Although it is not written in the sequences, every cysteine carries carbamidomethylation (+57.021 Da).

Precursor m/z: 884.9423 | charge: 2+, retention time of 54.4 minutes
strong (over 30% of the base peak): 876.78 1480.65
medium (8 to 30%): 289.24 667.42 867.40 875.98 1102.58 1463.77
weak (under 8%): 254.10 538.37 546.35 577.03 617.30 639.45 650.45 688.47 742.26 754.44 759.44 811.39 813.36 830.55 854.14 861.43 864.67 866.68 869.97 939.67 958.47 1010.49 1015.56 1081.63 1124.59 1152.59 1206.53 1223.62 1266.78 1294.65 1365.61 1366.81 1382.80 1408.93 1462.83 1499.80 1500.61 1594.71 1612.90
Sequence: RLGPGGESGGAAAAAAAAAADG, 99%
Precursor error: +11.3 ppm
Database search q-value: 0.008
Measured neutral mass: 1767.870 Da
Order not shown by the fragments: L2-G6, G9-A11, A18-G22
Annotation: {"y7": 546.35, "y8": 617.30, "y10": 759.44, "y15": 1102.58, "y21": 1612.90, "b6": 538.37, "b7": 667.42, "b8": 754.44, "b11": 939.67, "b12": 1010.49, "b13": 1081.63, "b14": 1152.59, "b14++": 577.03, "b15": 1223.62, "b16": 1294.65, "b17": 1365.61, "y21-H2O": 1594.71, "a7": 639.45, "p-H2O++": 875.98, "p-NH3++": 876.78, "b17 M+1": 1366.81}

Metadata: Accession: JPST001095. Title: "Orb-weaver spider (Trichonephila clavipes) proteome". The analysed material came from Trichonephila clavipes. Sample details: material: dragline silk. Protease: trypsin. Run on LTQ Orbitrap. Fragment masses are of low resolution, good to about 0.5 m/z.